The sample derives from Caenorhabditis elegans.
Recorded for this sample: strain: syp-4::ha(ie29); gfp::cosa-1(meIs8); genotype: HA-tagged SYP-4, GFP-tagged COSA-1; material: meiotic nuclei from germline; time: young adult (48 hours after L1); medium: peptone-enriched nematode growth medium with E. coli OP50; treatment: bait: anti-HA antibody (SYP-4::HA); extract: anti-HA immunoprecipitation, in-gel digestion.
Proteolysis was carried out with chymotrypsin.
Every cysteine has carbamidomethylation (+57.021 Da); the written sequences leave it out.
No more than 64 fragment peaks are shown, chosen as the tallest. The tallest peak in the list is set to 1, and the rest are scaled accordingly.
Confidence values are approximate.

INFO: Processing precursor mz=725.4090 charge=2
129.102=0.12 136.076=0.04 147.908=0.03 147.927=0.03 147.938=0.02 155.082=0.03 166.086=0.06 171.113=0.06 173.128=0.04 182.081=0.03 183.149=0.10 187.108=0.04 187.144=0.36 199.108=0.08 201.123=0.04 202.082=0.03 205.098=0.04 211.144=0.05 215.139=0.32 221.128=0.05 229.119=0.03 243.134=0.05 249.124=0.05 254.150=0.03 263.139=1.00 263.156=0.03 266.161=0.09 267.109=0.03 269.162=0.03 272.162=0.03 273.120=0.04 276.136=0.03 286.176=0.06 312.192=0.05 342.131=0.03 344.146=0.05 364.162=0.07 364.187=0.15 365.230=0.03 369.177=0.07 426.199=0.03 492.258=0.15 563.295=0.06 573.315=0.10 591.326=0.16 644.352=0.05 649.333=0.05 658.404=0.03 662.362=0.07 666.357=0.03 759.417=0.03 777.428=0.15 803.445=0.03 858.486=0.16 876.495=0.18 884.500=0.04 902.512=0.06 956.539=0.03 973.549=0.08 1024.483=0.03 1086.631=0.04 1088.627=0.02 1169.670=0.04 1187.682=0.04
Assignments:
ion	m/z
y1	166.086
y2	263.139
y3	364.187
b2	215.139
b3	286.176
b6	649.333
b7	777.428
b8	876.495
b9	973.549
b10	1086.631
b11	1187.682
b7-H2O	759.417
b8-H2O	858.486
b11-H2O	1169.670
a2	187.144
internal TP-CO	171.113
internal PI-CO	183.149
internal TP	199.108
internal PI	211.144
internal HK	266.161
internal EH	267.109
internal PIT	312.192
internal PEH	364.162
internal HKV	365.230
internal PEHK	492.258
internal PEHKV	591.326
Ranked matches:
1. TLAPEHKVPITPF (99%)
PTMs: none; Calculated mass: 1448.8028 Da; Precursor mass error: +0.5 ppm; Intensity explained: 69%; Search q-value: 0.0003; Order taken from the database: T1-L2, P4-H6